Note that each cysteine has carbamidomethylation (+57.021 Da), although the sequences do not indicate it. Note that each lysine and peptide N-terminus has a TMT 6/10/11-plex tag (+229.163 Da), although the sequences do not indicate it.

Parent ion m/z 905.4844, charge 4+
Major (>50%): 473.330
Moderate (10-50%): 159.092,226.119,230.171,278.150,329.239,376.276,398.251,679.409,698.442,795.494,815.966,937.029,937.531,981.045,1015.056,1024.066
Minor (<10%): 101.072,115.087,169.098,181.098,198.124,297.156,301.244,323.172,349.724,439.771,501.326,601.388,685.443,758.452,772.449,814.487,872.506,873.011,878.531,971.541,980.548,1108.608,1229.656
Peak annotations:
mz,ion
376.276,y1 +K
473.330,y2 +P
601.388,y3 +Q
698.442,y4 +P
349.724,y4++
795.494,y5 +P
398.251,y5++
329.239,b1 +V
501.326,b3 +AT
685.443,b5 +LA
814.487,b6 +E
679.409,b9++ +GKE
772.449,b10++ +W
815.966,b11++ +S
872.506,b12++ +L
937.029,b13++ +E
980.548,b14++ +S
1024.066,b15++ +S
878.531,y6-H3PO4
439.771,y6-H3PO4++
971.541,b14-H2O++
1015.056,b15-H2O++
301.244,a1
169.098,int PA
198.124,int PQ-CO
226.119,int PQ
297.156,int PAQ
323.172,int PPQ
101.072,imm. Q
159.092,imm. W
230.171,intact tag
873.011,b12++ isotope
937.531,b13++ isotope
981.045,b14++ isotope
Proposed sequence: VATLAEGKEWSLESSPAQNWT[+79.9663]PPQPK
Estimated confidence: 90%
Also possible: VATLAEGKEWSLESS[+79.9663]PAQNWTPPQPK, probability 10%
The fragments leave the site open.
Modified residues: phosphorylation on T21 | Elemental formula: C152[13C]12H256N36[15N]3O50P | Calculated monoisotopic mass: 3617.8739 Da | Precursor error: +9.5 ppm | Share of listed intensity explained: 91% | Protein match: ADP-ribosylation factor GTPase-activating protein 1 (Arfgap1, Q9EPJ9) | Species: Mus musculus

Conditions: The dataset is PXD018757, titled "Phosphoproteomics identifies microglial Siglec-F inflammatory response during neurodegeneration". Organism of origin: Mus musculus. Sample conditions: method: TMT labelled, phosphopeptide enrichment, LC-MS/MS. The proteins underwent trypsin digestion. Method used for fragmentation: HCD.